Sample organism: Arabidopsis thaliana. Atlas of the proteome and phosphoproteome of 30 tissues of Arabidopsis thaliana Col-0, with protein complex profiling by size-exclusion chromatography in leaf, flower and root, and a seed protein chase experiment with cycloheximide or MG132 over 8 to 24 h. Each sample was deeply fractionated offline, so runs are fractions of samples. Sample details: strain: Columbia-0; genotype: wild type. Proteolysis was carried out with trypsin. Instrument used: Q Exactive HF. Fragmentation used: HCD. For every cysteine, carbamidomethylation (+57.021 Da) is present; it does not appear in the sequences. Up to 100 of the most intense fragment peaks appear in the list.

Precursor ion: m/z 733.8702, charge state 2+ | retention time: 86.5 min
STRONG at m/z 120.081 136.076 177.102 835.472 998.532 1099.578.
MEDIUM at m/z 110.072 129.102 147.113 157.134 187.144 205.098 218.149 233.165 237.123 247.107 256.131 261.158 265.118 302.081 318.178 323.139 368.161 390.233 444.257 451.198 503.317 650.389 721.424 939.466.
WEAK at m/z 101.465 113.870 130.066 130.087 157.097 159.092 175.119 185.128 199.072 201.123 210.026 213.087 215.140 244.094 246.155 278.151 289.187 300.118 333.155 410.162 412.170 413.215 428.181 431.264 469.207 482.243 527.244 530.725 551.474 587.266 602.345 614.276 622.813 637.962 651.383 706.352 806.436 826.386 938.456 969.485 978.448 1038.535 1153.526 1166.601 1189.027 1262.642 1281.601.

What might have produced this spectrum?
GFYTYNAFITAAK, probability 0.99

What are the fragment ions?
- 120.081: F immonium
- 129.102: y1-18
- 130.087: y1-17
- 136.076: Y immonium
- 147.113: y1
- 177.102: a2
- 187.144: IT-28 internal
- 201.123: y2-17
- 205.098: b2
- 215.140: IT internal
- 218.149: y2
- 233.165: FI-28 internal
- 237.123: YT-28 internal
- 247.107: YT-18 internal
- 261.158: FI internal
- 265.118: YT internal
- 289.187: y3
- 333.155: NAF internal
- 368.161: b3
- 390.233: y4
- 428.181: YTY internal
- 451.198: b4-18
- 469.207: b4
- 503.317: y5
- 622.813: y11-18(2+)
- 650.389: y6
- 721.424: y7
- 835.472: y8
- 998.532: y9
- 1099.578: y10
- 1262.642: y11

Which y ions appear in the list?
y1, y2, y3, y4, y5, y6, y7, y8, y9, y10 and y11.

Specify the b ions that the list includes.
b2, b3 and b4.